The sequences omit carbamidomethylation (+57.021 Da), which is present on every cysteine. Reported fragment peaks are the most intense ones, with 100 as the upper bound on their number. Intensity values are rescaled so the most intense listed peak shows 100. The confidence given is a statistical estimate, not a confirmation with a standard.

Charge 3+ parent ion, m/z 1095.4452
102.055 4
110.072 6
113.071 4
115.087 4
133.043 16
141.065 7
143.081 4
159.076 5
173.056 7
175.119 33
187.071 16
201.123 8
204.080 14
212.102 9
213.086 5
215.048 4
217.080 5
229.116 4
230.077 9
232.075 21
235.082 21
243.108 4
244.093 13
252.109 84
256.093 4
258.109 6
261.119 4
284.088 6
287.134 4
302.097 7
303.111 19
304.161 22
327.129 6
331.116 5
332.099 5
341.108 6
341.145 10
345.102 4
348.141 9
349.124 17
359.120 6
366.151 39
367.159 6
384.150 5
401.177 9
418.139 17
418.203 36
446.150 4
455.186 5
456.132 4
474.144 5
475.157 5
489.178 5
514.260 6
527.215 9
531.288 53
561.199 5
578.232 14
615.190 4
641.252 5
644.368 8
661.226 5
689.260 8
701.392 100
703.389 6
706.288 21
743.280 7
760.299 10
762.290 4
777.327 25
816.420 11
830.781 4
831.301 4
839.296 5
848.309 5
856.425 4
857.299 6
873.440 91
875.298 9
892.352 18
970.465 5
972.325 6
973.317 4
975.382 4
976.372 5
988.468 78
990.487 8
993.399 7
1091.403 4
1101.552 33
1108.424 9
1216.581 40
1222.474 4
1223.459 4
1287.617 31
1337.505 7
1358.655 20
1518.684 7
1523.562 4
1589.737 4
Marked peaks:
m/z 175.12: y1 +R
m/z 304.16: y2 +E
m/z 418.20: y3 +N
m/z 531.29: y4 +L
m/z 644.37: y5 +I
m/z 701.39: y6 +G
m/z 816.42: y7 +D
m/z 873.44: y8 +G
m/z 988.47: y9 +D
m/z 1101.55: y10 +I
m/z 1216.58: y11 +D
m/z 1287.62: y12 +A
m/z 1358.66: y13 +A
m/z 1518.68: y14 +C
m/z 252.11: b2 +NH
m/z 366.15: b3 +N
m/z 578.23: b5 +PD
m/z 706.29: b6 +Q
m/z 777.33: b7 +A
m/z 892.35: b8 +D
m/z 993.40: b9 +T
m/z 1108.42: b10 +D
m/z 1222.47: b11 +N
m/z 1337.51: b12 +N(+0.98)
m/z 1523.56: b14 +GE
m/z 762.29: b14++
m/z 848.31: b16++ +GD
m/z 287.13: y2-NH3
m/z 401.18: y3-NH3
m/z 514.26: y4-NH3
m/z 970.47: y9-H2O
m/z 235.08: b2-NH3
m/z 348.14: b3-H2O
m/z 349.12: b3-NH3
m/z 561.20: b5-NH3
m/z 689.26: b6-NH3
m/z 760.30: b7-NH3
m/z 975.38: b9-H2O
m/z 976.37: b9-NH3
m/z 1091.40: b10-NH3
m/z 839.30: b16-H2O++
m/z 115.09: AA-CO internal
m/z 143.08: AA internal
m/z 159.08: AD-CO internal
m/z 173.06: N(+0.98)G internal
m/z 187.07: AD internal
m/z 201.12: DI-CO internal
m/z 204.08: AC-CO internal
m/z 212.10: NP internal
m/z 213.09: PD internal
m/z 217.08: DT internal
m/z 229.12: DI internal
m/z 230.08: DN internal
m/z 232.08: AC internal
m/z 244.09: DQ internal
m/z 258.11: AAD internal
m/z 284.09: N(+0.98)GE-H2O internal
m/z 302.10: N(+0.98)GE internal
m/z 303.11: ACA internal
m/z 327.13: NPD internal
m/z 341.15: PDQ internal
m/z 345.10: DNN(+0.98) internal
m/z 359.12: N(+0.98)GEG internal
m/z 418.14: DACA internal
m/z 446.15: DTDN internal
m/z 455.19: NPDQ internal
m/z 102.06: immonium E
m/z 110.07: immonium H
m/z 133.04: immonium C(cam)
Candidate: NHNPDQADTDNN(+0.98)GEGDACAADIDGDGILNER
How sure: 0.90
Close rivals: NHNPDQADTDN(+0.98)NGEGDACAADIDGDGILNER, 0.05
Modified residues: deamidation on N12 | Formula: C127H194N42O59S | Monoisotopic mass: 3283.3192 Da | Share of listed intensity explained: 88% | Cleavages seen: 26 of 30 | Source protein: Thrombospondin-1 (THBS1, P07996) | Order not shown by the fragments: N1-H2, P4-D5, G13-E14, G15-D16

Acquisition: The specimen is from Homo sapiens. Experimental condition: strain: HUVEC (primary human umbilical vein endothelial cells); material: cell culture supernatant (secretome); treatment: interleukin-1 beta; method: shotgun LC-MS/MS, Q Exactive. The fragmentation method was HCD.